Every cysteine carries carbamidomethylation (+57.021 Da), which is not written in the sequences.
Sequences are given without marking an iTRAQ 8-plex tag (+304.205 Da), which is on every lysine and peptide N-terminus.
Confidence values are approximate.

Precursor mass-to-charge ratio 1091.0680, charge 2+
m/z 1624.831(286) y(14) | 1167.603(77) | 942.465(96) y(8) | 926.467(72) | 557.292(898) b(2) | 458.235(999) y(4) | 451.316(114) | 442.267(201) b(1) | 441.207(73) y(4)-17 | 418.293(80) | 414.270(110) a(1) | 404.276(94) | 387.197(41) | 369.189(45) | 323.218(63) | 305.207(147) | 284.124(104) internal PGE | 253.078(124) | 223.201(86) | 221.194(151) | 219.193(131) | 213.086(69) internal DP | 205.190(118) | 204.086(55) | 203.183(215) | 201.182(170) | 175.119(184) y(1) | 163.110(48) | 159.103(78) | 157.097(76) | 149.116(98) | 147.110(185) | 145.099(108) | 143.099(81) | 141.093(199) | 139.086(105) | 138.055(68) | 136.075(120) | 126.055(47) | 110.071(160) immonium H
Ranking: {"HDPPLLFDIQQDPGER": "90%"}
Mods: only the fixed ones
Calculated monoisotopic mass: 2180.1169 Da
Error: +2.1 ppm
Share of listed intensity explained: 52%
Cleavages seen: 5 of 15
Organism: Penaeus vannamei
Stretches of unproven order: P3-D8, I9-D12, P13-E15

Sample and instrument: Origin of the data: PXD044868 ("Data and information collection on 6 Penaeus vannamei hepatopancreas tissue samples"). organism=Penaeus vannamei. Sample conditions: material: hepatopancreas; treatment: white spot syndrome virus infection; time: 12 h post infection. The peptides result from digestion with trypsin. Recorded on Q Exactive HF.